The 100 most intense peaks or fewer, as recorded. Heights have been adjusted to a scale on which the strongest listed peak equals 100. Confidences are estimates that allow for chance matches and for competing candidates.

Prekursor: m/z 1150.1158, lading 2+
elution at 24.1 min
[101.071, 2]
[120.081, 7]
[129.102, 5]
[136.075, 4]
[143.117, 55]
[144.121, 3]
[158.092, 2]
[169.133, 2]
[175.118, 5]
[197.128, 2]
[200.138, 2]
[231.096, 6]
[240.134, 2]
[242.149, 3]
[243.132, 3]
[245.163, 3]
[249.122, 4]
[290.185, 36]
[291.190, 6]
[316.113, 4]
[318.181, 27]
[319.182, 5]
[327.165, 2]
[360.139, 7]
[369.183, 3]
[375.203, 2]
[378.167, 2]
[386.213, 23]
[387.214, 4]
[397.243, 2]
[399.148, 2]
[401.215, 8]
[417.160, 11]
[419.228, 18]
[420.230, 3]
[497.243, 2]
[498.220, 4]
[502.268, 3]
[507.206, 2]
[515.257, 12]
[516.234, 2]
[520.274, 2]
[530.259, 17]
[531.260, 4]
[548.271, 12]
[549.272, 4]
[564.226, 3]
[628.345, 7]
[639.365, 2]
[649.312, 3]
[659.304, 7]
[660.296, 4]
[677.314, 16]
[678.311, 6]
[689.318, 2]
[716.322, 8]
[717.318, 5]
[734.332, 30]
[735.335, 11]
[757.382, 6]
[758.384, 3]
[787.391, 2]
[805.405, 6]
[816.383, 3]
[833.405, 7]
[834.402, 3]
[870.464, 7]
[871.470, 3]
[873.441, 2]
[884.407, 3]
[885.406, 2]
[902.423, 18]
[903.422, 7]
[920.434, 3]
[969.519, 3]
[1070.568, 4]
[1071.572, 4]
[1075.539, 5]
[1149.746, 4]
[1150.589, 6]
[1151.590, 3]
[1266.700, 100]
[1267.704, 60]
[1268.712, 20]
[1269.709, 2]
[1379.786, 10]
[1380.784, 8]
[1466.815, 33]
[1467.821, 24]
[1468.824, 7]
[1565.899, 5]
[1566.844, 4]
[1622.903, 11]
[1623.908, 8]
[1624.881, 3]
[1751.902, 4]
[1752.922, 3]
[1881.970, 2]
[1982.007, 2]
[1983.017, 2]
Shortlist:
  (+57.02)-IFTEEGVSIPVTVIEIEPNR [70%]
Labelled peaks:
120.081 → immonium F
143.117 → a1
144.121 → a1 isotope
158.092 → y1-NH3
169.133 → int. PV-CO
175.118 → y1
197.128 → int. PV
231.096 → int. TE
243.132 → int. IE
249.122 → int. FT
290.185 → a2
291.190 → a2 isotope
316.113 → int. EEG
318.181 → b2
319.182 → b2 isotope
360.139 → int. TEE
369.183 → y3-NH3
378.167 → int. FTE
386.213 → y3
387.214 → y3 isotope
397.243 → int. VSIP
401.215 → b3-H2O
417.160 → int. TEEG
419.228 → b3
420.230 → b3 isotope
497.243 → y4-H2O
507.206 → int. FTEE
515.257 → y4
520.274 → a4
530.259 → b4-H2O
531.260 → b4-H2O isotope
548.271 → b4
549.272 → b4 isotope
628.345 → y5
639.365 → int. PVTVIE
659.304 → b5-H2O
677.314 → b5
678.311 → b5 isotope
716.322 → b6-H2O
734.332 → b6
735.335 → b6 isotope
757.382 → y6
758.384 → y6 isotope
805.405 → a7
833.405 → b7
834.402 → b7 isotope
870.464 → y7
871.470 → y7 isotope
902.423 → b8-H2O
903.422 → b8-H2O isotope
920.434 → b8
1070.568 → y9
1071.572 → y9 isotope
1266.700 → y11
1267.704 → y11 isotope
1268.712 → y11 2nd isotope
1269.709 → y11 3rd isotope
1379.786 → y12
1380.784 → y12 isotope
1466.815 → y13
1467.821 → y13 isotope
1468.824 → y13 2nd isotope
1565.899 → y14
1622.903 → y15
1623.908 → y15 isotope

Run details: The peptides come from proteins digested with trypsin. The peptide ions were fragmented by HCD; the mass spectrometer was Q Exactive HF.